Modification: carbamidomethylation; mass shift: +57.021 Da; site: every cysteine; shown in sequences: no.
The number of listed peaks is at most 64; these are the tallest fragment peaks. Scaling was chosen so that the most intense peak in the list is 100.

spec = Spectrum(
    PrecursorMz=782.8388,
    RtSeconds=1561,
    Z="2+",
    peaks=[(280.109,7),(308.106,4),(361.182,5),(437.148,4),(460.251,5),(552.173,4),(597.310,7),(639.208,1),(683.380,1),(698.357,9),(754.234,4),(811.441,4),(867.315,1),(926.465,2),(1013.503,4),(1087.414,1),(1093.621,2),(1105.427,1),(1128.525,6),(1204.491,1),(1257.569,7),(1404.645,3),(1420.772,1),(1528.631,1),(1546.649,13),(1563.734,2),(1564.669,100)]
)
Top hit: CFEDSDITHVEGR (firm, 99%)
Elemental formula: C64H97N19O25S
Calculated monoisotopic mass: 1563.6624 Da
Share of listed intensity explained: 90%
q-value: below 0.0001
Source protein: Ribosome-binding ATPase YchF (ychF, A0A0H3C709)
Organism: Caulobacter vibrioides
Order not shown by the fragments: E11-R13
Annotated peaks: y3 +EGR = 361.182; y4 +V = 460.251; y5 +H = 597.310; y6 +T = 698.357; y7 +I = 811.441; y8 +D = 926.465; y9 +S = 1013.503; y10 +D = 1128.525; y11 +E = 1257.569; y12 +F = 1404.645; b2 +CF = 308.106; b3 +E = 437.148; b4 +D = 552.173; b5 +S = 639.208; b6 +D = 754.234; b7 +I = 867.315; b9 +TH = 1105.427; b10 +V = 1204.491; b9-H2O = 1087.414; a2 = 280.109; parent = 1564.669

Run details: Sample source (organism): Caulobacter vibrioides NA1000. Sample conditions: strain: NA1000; material: whole cells. Peptides were produced with trypsin as the protease. Acquired on timsTOF Pro.